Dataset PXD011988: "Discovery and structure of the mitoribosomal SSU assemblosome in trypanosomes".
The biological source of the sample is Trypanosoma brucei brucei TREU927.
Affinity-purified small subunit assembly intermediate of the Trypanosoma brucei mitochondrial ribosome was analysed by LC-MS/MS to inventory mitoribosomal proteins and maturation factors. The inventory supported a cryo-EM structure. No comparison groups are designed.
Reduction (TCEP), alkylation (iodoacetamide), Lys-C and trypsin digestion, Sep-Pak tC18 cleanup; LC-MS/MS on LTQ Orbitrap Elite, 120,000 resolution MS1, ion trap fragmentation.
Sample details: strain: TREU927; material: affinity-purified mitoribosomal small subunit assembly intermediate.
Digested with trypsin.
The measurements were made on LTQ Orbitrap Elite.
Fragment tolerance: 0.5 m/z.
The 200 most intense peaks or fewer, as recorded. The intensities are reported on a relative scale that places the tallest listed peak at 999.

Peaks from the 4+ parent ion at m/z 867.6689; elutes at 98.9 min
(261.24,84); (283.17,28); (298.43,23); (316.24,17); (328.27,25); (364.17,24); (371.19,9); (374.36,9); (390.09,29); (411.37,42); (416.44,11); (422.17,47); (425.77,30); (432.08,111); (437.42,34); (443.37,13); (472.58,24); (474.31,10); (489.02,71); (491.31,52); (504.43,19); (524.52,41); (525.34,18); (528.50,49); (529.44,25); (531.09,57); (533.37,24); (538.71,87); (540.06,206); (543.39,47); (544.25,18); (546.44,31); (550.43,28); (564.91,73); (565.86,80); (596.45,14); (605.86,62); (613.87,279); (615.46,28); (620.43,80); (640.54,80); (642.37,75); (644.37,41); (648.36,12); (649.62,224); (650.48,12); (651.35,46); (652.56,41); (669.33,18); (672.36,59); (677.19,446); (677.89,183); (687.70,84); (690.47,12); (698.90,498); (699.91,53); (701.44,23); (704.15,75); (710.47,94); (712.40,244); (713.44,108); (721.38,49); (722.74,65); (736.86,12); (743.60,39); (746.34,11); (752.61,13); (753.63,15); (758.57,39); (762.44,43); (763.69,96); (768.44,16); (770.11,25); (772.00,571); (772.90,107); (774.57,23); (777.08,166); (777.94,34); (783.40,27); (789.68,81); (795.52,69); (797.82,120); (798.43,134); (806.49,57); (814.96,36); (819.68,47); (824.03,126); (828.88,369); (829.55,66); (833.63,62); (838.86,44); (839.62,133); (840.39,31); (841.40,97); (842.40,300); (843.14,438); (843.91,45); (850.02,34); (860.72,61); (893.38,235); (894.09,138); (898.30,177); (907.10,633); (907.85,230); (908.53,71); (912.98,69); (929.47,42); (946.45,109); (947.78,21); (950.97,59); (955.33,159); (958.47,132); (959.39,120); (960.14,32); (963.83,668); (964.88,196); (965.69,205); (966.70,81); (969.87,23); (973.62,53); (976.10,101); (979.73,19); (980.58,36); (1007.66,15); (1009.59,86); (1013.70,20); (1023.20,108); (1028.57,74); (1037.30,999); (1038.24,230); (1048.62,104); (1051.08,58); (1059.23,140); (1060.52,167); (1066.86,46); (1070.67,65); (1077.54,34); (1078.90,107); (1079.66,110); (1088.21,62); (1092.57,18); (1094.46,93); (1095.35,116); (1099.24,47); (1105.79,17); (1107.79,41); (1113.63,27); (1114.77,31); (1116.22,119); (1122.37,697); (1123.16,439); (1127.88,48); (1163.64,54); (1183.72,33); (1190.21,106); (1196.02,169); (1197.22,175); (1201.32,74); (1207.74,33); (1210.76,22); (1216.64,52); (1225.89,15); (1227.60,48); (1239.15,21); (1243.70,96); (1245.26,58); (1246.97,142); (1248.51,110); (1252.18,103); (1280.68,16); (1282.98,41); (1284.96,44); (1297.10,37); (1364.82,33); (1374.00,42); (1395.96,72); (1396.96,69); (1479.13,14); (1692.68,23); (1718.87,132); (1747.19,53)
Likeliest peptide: AVRPPELSDLFGIFLEMEANYVHEDYC(+57.02)PR (confidence 99%)
Modifications: carbamidomethylation on C27; Theoretical neutral mass: 3466.6326 Da; Precursor error: +4.0 ppm; Share of listed intensity explained: 38%; Cleavages seen: 15 of 28; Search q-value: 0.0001
Peak assignments:
1037.30 → y16++
1122.37 → y18++
963.83 → y15++
907.10 → y14++
772.00 → b14++
677.19 → y10++
828.88 → b15++
842.40 → y13++
712.40 → y11++
893.38 → b16++
540.06 → b10++
965.69 → b9
1197.22 → b21++
1196.02 → y19++
777.08 → y12++
1246.97 → b22++
432.08 → y3
1023.20 → b18++
1252.18 → y20++
710.47 → y5
261.24 → b5++
966.70 → b9 isotope